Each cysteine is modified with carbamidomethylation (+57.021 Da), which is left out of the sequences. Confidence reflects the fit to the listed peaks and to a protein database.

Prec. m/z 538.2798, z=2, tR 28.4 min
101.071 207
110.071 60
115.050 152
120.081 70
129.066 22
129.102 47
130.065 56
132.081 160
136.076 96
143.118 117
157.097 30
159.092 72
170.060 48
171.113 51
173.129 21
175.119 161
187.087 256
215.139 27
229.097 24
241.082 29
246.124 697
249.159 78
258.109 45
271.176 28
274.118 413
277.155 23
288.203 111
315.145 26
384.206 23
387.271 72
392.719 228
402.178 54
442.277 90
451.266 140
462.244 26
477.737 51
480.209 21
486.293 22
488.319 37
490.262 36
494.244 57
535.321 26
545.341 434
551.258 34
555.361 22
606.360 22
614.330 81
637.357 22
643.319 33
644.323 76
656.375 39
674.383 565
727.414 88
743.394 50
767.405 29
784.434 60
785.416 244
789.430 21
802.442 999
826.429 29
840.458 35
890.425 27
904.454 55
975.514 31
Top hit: SWQEGTVIR, firm, 99%
Modifications: none
Molecular formula: C47H74N14O15
Intensity explained: 64%
Species: Streptomyces albidoflavus
Assigned peaks:
ion	m/z
y1	175.12
y2	288.20
y3	387.27
y4	488.32
y5	545.34
y6	674.38
y7	802.44
b2	274.12
b3	402.18
y2-NH3	271.18
y6-H2O	656.38
y7-H2O	784.43
y7-NH3	785.42
y7-H2O 2+	392.72
a2	246.12
int. QE	258.11
int. WQ	315.15
imm Q	101.07
imm W	159.09
Likely interfering peptide: AVDSM(+15.99)IPIGR (2+), giving b2 171.11, y4 442.28, y5 555.36, y7 789.43, y8 904.45

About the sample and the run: Protein cleavage by trypsin. Fragment spectra were generated by HCD and measured on Orbitrap Exploris 480.